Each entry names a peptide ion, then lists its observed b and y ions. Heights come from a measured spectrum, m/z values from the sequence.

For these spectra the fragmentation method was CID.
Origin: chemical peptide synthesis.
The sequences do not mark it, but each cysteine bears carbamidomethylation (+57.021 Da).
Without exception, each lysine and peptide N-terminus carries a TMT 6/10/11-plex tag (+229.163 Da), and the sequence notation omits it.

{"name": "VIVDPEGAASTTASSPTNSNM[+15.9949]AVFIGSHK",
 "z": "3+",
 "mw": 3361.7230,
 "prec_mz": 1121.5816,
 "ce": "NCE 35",
 "masses": [329.239,376.276,385.740,442.323,459.274,508.808,513.335,541.391,544.327,600.367,617.844,656.418,657.388,674.866,718.382,753.471,770.472,775.403,825.927,874.454,882.513,917.541,939.535,961.486,997.004,1010.572,1016.609,1047.528,1081.609,1087.646,1098.052,1141.568,1168.641,1177.086,1212.605,1234.682,1241.116,1269.689,1305.637,1348.724,1354.163,1370.736,1411.677,1435.756,1441.774,1461.211,1494.234,1517.753,1528.806,1549.799,1615.838,1650.847,1747.900,1813.938,1834.932,1921.964,1927.981,1993.001],
 "heights": [4,13,1,10,2,2,10,18,3,8,11,100,84,4,5,3,21,18,3,31,14,62,9,13,5,21,21,39,33,17,6,5,12,2,3,6,4,8,3,5,25,8,5,6,14,2,2,7,13,4,17,2,12,2,3,3,2,2],
 "assignment": ["b1","y1","y5++","b2","y6++","y7++","y2","b3","y8++","y3","y9++","b4","y4","y10++","y11++","b5","y5","y12++","y13++","y14++","b6","y6","b7","y16++","y17++","b8","y7","y18++","b9","y8","y19++","y20++","b10","y21++","y22++","y9","y23++","b11","y24++","y10","y25++","b12","y26++","y11","b13","y27++","b28++","y28++","b14","y12","b15","y13","y14","b17","y15","y16","b18","y17"]}

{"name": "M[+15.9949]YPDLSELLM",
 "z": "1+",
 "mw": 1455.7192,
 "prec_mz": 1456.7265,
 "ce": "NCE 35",
 "masses": [540.269,637.322,705.385,752.349,865.433,917.465,952.465,1080.528,1081.507,1194.591,1307.675],
 "heights": [7,1,1,30,11,8,10,9,30,60,100],
 "assignment": ["b2","b3","y6","b4","b5","y8","b6","y9","b7","b8","b9"]}

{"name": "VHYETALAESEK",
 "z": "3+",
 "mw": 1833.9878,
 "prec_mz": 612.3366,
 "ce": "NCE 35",
 "masses": [361.200,376.276,379.705,396.719,430.229,453.261,466.298,488.779,505.318,522.290,539.303,557.808,592.350,603.824,622.330,665.846,685.356,721.393,730.367,758.403,792.430,859.451,905.514,930.488,1043.572,1114.609],
 "heights": [1,40,2,2,7,3,52,1,33,80,1,100,45,2,28,52,1,61,58,2,20,1,3,5,3,2],
 "assignment": ["y4++","y1","b4++","y5++","b5++","y6++","b2","y7++","y2","b7++","y8++","b8++","y3","y9++","b9++","b10++","y10++","y4","b11++","b4","y5","b5","y6","b6","b7","b8"]}

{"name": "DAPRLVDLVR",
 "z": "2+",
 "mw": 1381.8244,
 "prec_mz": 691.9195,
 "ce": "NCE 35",
 "masses": [274.187,345.197,387.271,416.234,484.306,498.787,502.298,519.825,555.329,601.367,604.864,669.388,714.451,870.552,881.541,967.605,996.568,1038.642,1109.652,1208.720],
 "heights": [2,8,45,4,2,5,2,100,3,2,5,12,5,1,2,2,55,5,2,11],
 "assignment": ["y2","b1","y3","b2","y8++","b7++","y4","y9++","b8++","y5","b9++","b4","y6","y7","b6","y8","b7","y9","b8","b9"]}

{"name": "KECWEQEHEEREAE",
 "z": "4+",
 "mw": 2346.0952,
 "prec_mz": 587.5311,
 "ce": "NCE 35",
 "masses": [294.218,358.739,438.754,450.196,504.241,514.718,529.266,531.794,572.280,578.747,596.315,615.294,633.284,643.268,660.345,667.328,710.342,716.471,724.866,734.021,762.326,793.395,816.323,857.917,880.844,899.385,922.438,1028.428,1156.487],
 "heights": [2,6,12,26,7,8,45,20,17,13,41,15,22,1,52,3,24,10,100,19,42,4,2,2,2,17,1,4,1],
 "assignment": ["b1++","b2++","b3++","y7++","y4","y8++","b8+++","b4++","b9+++","y9++","b5++","b10+++","y5","y10++","b6++","b11+++","b12+++","b2","b7++","b13+++","y6","b8++","y12++","b9++","y13++","y7","b10++","y8","y9"]}

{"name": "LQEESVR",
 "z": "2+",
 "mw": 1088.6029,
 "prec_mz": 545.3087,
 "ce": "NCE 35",
 "masses": [175.119,245.635,274.187,343.254,361.219,374.185,471.313,490.262,600.355,619.305,729.398,747.363,816.430,915.498],
 "heights": [35,2,5,40,75,2,42,84,81,14,100,42,58,56],
 "assignment": ["y1","y4++","y2","b1","y3","y6++","b2","y4","b3","y5","b4","y6","b5","b6"]}

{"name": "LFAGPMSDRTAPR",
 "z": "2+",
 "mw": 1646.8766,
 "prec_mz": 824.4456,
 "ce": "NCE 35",
 "masses": [272.172,343.254,444.257,490.323,515.759,544.269,561.360,579.788,600.358,602.821,618.381,653.345,688.863,715.434,737.390,802.417,846.474,933.507,1030.510,1048.533,1087.531,1158.568,1204.635,1305.682,1376.719,1473.772],
 "heights": [2,21,16,21,1,2,21,1,72,4,15,8,16,5,26,46,4,4,8,100,8,7,5,7,7,10],
 "assignment": ["y2","b1","y4","b2","y9++","y10++","b3","y11++","y5","b9++","b4","b10++","b11++","b5","b12++","y7","b6","b7","y9","b8","y10","y11","b9","b10","b11","b12"]}